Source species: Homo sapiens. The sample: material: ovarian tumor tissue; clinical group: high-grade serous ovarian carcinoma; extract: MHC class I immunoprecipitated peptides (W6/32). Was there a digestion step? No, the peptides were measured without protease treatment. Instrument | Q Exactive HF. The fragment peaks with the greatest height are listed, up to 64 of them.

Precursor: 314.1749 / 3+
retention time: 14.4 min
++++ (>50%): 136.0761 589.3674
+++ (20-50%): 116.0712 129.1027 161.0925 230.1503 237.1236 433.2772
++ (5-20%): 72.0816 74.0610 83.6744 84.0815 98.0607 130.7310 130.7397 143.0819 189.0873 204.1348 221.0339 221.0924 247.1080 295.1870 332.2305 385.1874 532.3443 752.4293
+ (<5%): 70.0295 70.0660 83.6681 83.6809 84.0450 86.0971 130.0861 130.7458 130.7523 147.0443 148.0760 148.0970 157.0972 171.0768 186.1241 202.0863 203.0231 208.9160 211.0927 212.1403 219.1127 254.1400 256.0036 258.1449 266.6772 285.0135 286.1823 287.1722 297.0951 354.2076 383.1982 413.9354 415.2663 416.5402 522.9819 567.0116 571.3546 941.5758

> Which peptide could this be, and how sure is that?
STYGVTKGK
Confidence: 99%
Alternatives: nothing close

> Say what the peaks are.
  72.0816 immonium V
  74.0610 y(1)^2+
  84.0815 immonium K-NH3
  129.1027 y(1)-H2O
  130.0861 y(1)-NH3
  136.0761 immonium Y
  157.0972 internal GV
  161.0925 a(2)
  171.0768 b(2)-H2O
  186.1241 y(2)-H2O
  189.0873 b(2)
  204.1348 y(2)
  212.1403 internal TK-H2O
  221.0924 internal YG
  230.1503 internal TK
  258.1449 internal GVT
  266.6772 y(5)^2+
  286.1823 y(6)-H2O^2+
  287.1722 internal TKG
  295.1870 y(6)^2+
  332.2305 y(3)
  415.2663 y(4)-H2O
  433.2772 y(4)
  532.3443 y(5)
  571.3546 y(6)-H2O
  589.3674 y(6)
  752.4293 y(7)

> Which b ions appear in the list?
b2.

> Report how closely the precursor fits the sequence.
Calc. m/z 314.1748, error +0.3 ppm.

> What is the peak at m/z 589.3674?
Ion: y(6). m/z: 589.3674. Corresponds to the last 6 residues (GVTKGK), charge 1+.

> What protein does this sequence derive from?
Heterogeneous nuclear ribonucleoprotein U-like protein 2 (HNRNPUL2, Q1KMD3), residues 283 to 291.